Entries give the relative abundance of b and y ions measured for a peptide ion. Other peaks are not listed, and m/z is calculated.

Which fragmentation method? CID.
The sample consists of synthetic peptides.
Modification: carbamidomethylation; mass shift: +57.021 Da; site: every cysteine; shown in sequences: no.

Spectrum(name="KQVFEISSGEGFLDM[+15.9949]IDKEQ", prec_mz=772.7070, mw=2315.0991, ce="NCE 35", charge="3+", mass=np.array([252.152, 257.161, 260.124, 276.119, 356.229, 373.216, 390.184, 404.214, 416.732, 447.697, 460.248, 488.759, 503.298, 504.239, 519.241, 553.280, 577.774, 581.791, 606.284, 632.325, 632.340, 655.325, 670.806, 699.316, 711.867, 745.424, 779.360, 786.348, 832.456, 842.890, 842.898, 894.387, 899.440, 907.412, 919.488, 956.953, 976.510, 980.946, 1007.471, 1021.001, 1030.480, 1085.522, 1094.509, 1105.552, 1154.540, 1162.574, 1211.561, 1309.642, 1340.604, 1397.625, 1422.726, 1484.657, 1537.753, 1571.689, 1684.773, 1684.789, 1797.873, 1912.900]), I=np.array([1, 1, 1, 2, 1, 1, 1, 3, 1, 1, 1, 1, 2, 3, 5, 2, 2, 1, 1, 4, 4, 6, 1, 2, 10, 12, 1, 2, 2, 7, 7, 6, 13, 1, 1, 27, 1, 1, 3, 47, 1, 100, 2, 2, 1, 2, 1, 2, 1, 1, 1, 1, 1, 1, 1, 1, 1, 1]), ion=["b4^2", "b2", "y4^2", "y2", "b3", "b6^2", "y6^2", "y3", "b7^2", "y7^2", "b8^2", "b9^2", "b4", "y8^2", "y4", "b10^2", "y9^2", "b11^2", "y10^2", "y5", "b5", "b12^2", "y11^2", "y12^2", "b13^2", "b6", "y6", "y14^2", "b7", "y15^2", "b15^2", "y7", "b16^2", "y16^2", "b8", "b17^2", "b9", "y17^2", "y8", "b18^2", "y18^2", "b19^2", "y19^2", "b10", "y9", "b11", "y10", "b12", "y11", "y12", "b13", "y13", "b14", "y14", "y15", "b15", "b16", "b17"])

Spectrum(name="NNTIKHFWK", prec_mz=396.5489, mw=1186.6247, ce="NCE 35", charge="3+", mass=np.array([147.113, 167.100, 229.093, 286.164, 309.163, 330.141, 333.192, 354.693, 428.227, 429.753, 443.225, 480.261, 480.277, 521.267, 537.298, 571.320, 617.319, 708.379, 745.414, 858.498]), I=np.array([7, 2, 13, 1, 20, 3, 5, 7, 20, 13, 2, 100, 100, 45, 45, 1, 7, 1, 2, 1]), ion=["y1", "y2^2", "b2", "b5^2", "y4^2", "b3", "y2", "b6^2", "b7^2", "y6^2", "b4", "y3", "y7^2", "b8^2", "y8^2", "b5", "y4", "b6", "y5", "y6"])

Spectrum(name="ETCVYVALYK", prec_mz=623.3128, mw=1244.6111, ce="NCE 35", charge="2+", mass=np.array([231.098, 310.176, 391.128, 423.260, 428.252, 490.197, 494.297, 508.268, 558.792, 593.366, 653.260, 752.328, 756.429, 823.365, 855.497, 936.450, 1015.528, 1099.513, 1116.576]), I=np.array([1, 13, 2, 13, 1, 3, 42, 18, 2, 34, 2, 2, 100, 2, 17, 2, 9, 1, 1]), ion=["b2", "y2", "b3", "y3", "y7^2", "b4", "y4", "y8^2", "y9^2", "y5", "b5", "b6", "y6", "b7", "y7", "b8", "y8", "b9", "y9"])

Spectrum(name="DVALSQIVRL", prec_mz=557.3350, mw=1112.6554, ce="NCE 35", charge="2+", mass=np.array([215.103, 286.140, 288.203, 358.227, 387.271, 399.224, 414.769, 450.287, 486.256, 491.788, 500.355, 614.314, 628.414, 715.446, 727.398, 826.467, 828.530, 899.567, 982.568]), I=np.array([7, 11, 27, 1, 13, 10, 1, 6, 4, 100, 7, 3, 5, 22, 10, 22, 7, 8, 4]), ion=["b2", "b3", "y2", "y6^2", "y3", "b4", "y7^2", "y8^2", "b5", "b9^2", "y4", "b6", "y5", "y6", "b7", "b8", "y7", "y8", "b9"])

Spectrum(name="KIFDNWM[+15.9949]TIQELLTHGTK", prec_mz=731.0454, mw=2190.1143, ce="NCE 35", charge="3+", mass=np.array([242.186, 248.160, 272.148, 305.182, 385.232, 389.255, 402.706, 442.241, 449.753, 476.223, 504.282, 513.783, 526.747, 543.289, 570.325, 583.289, 618.325, 620.848, 647.318, 656.373, 711.840, 768.382, 769.457, 787.406, 804.404, 824.924, 844.427, 875.448, 898.499, 901.941, 943.977, 951.439, 972.488, 975.475, 1023.012, 1026.558, 1032.017, 1052.487, 1139.642, 1165.571, 1240.690, 1293.630, 1387.725, 1422.672, 1535.756, 1648.840, 1687.847, 1749.888]), I=np.array([3, 2, 1, 9, 4, 3, 2, 14, 2, 4, 92, 4, 7, 31, 9, 6, 7, 7, 4, 31, 10, 5, 23, 10, 9, 2, 54, 66, 32, 18, 22, 10, 6, 100, 10, 55, 74, 18, 6, 11, 4, 3, 1, 2, 1, 1, 1, 1]), ion=["b2", "y2", "y5^2", "y3", "y7^2", "b3", "b6^2", "y4", "y8^2", "b7^2", "b4", "y9^2", "b8^2", "y5", "y10^2", "b9^2", "b5", "y11^2", "b10^2", "y6", "b11^2", "b12^2", "y7", "y13^2", "b6", "b13^2", "y14^2", "b14^2", "y8", "y15^2", "b15^2", "b7", "b16^2", "y16^2", "b17^2", "y9", "y17^2", "b8", "y10", "b9", "y11", "b10", "y12", "b11", "b12", "b13", "y14", "b14"])

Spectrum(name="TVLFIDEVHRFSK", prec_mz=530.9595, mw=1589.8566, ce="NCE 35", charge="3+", mass=np.array([201.123, 234.145, 269.161, 314.207, 337.690, 381.213, 387.224, 451.746, 461.276, 509.259, 537.314, 565.801, 574.360, 605.833, 639.336, 674.373, 679.367, 689.387, 695.878, 722.883, 745.412, 773.442, 818.429, 902.484, 917.498]), I=np.array([8, 1, 1, 2, 1, 1, 1, 1, 1, 2, 1, 4, 1, 1, 13, 1, 1, 1, 100, 5, 2, 1, 1, 1, 1]), ion=["b2", "y2", "y4^2", "b3", "y5^2", "y3", "y6^2", "y7^2", "b4", "y8^2", "y4", "y9^2", "b5", "b10^2", "y10^2", "y5", "b11^2", "b6", "y11^2", "b12^2", "y12^2", "y6", "b7", "y7", "b8"])

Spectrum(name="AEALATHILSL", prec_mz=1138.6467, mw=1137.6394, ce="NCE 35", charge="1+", mass=np.array([332.218, 385.208, 445.302, 456.245, 557.293, 582.361, 683.409, 694.352, 754.446, 807.436, 867.530, 920.520, 938.567, 1007.552]), I=np.array([1, 1, 1, 1, 1, 7, 12, 28, 6, 100, 1, 79, 11, 40]), ion=["y3", "b4", "y4", "b5", "b6", "y5", "y6", "b7", "y7", "b8", "y8", "b9", "y9", "b10"])